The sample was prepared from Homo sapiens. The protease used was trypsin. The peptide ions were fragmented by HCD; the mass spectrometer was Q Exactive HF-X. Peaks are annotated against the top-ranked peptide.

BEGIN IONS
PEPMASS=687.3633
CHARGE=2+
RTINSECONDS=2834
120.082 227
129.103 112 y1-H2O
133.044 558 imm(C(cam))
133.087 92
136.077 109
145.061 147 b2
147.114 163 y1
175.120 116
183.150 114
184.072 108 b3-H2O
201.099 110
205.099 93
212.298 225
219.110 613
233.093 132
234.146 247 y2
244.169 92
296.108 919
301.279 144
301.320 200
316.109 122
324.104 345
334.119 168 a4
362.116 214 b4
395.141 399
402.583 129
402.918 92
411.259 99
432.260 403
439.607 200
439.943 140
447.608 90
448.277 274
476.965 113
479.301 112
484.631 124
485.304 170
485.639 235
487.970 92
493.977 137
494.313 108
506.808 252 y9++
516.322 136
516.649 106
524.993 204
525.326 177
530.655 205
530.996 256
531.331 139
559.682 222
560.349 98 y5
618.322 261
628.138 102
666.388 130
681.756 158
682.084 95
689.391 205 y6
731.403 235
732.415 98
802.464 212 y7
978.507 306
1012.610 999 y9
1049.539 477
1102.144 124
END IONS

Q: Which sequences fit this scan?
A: GSGC[+57.0215]PLLENVISK (prob. 99%)

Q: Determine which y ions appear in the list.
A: y1, y2, y5, y6, y7 and y9.

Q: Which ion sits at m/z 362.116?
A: m/z: 362.116 | Ion: b4 | Description: the first 4 residues (GSGC), charge 1+

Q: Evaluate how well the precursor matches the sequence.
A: The deviation from the calculated m/z of 687.3583 is +7.3 ppm.

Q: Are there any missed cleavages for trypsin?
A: No site was missed.